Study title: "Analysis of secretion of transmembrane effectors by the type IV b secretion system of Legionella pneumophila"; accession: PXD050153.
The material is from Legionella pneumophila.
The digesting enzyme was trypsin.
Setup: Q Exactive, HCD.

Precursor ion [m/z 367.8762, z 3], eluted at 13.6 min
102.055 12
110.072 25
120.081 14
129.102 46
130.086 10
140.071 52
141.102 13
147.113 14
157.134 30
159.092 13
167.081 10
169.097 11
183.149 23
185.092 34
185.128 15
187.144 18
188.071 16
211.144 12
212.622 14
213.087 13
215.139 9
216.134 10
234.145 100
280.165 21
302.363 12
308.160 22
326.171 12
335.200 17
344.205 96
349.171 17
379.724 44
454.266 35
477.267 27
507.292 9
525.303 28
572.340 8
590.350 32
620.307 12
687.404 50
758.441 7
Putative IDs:
1) ETLAPLKDSK (99%)
Elemental formula: C48H84N12O17; Precursor error: -0.9 ppm; Intensity explained: 71%; Backbone bonds with an ion: 7 of 9; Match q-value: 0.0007; Neutral mass: 1100.607 Da; Termini: one end was not made by the enzyme; Residues the ladder does not order: E1-L3
Peak labels: 234.145 -> y2, 344.205 -> y6^2, 687.404 -> y6, 129.102 -> y1-H2O, 379.724 -> y7^2, 454.266 -> internal-PLKD, 590.350 -> y5, 157.134 -> internal-LA-CO, 477.267 -> y4, 183.149 -> internal-PL-CO, 187.144 -> internal-TL-CO, 349.171 -> y3, 335.200 -> y6-H2O^2, 185.128 -> internal-LA, 147.113 -> y1, 213.087 -> b2-H2O, 141.102 -> internal-AP-CO, 102.055 -> a1, 211.144 -> internal-PL, 326.171 -> b3-H2O, 169.097 -> internal-AP, 130.086 -> y1-NH3, 216.134 -> y2-H2O, 215.139 -> internal-TL, 572.340 -> y5-H2O, 758.441 -> y7